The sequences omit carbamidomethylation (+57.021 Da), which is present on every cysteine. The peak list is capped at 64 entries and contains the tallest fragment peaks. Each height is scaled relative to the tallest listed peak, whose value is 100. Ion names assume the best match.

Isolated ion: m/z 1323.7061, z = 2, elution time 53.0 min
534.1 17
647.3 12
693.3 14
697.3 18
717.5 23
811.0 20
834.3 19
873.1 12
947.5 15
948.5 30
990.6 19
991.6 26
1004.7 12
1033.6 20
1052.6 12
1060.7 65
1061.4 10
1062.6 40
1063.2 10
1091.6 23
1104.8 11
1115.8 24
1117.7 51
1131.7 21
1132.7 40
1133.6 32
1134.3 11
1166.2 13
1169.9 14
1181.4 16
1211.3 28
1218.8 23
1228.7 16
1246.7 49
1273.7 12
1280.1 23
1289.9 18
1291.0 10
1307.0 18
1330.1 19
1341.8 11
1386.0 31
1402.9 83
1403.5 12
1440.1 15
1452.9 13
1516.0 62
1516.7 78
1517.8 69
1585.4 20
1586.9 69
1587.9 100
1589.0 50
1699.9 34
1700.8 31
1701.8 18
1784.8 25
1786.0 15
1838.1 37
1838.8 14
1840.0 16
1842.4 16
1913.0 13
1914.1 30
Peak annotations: 534.1 (y6+), 647.3 (y7+), 990.6 (y11+), 1289.9 (y14+), 1516.0 (y16+), 1586.9 (y17+), 1699.9 (y18+), 1061.4 (y21++), 947.5 (b8+), 1060.7 (b9+), 1131.7 (b10+), 1228.7 (b11+), 1913.0 (b18+), 717.5 (y8-NH3+), 1291.0 (y14+ M+1), 1700.8 (y18+ M+1)
Hits:
  LIGLEHFHIAPESVIQGASISSGGAR (strong, 90%)
PTMs: none | Elemental formula: C117H188N34O36 | Precursor error: +1.9 ppm | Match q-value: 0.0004 | Protein: Uncharacterized protein (Tb10.70.3790, Q38BN8) | Observed mass: 2645.398 Da | Order not fixed by the main ion series: L1-E5, H6-H8, S13-I15, Q16-A18, S21-R26

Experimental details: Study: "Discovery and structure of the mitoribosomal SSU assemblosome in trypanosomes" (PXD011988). Organism of origin: Trypanosoma brucei brucei TREU927. Sample conditions: strain: TREU927; material: affinity-purified mitoribosomal small subunit assembly intermediate. Cleaved with trypsin. Mass spectrometer: LTQ Orbitrap Elite. The fragment scans are low resolution (about ±0.5 m/z).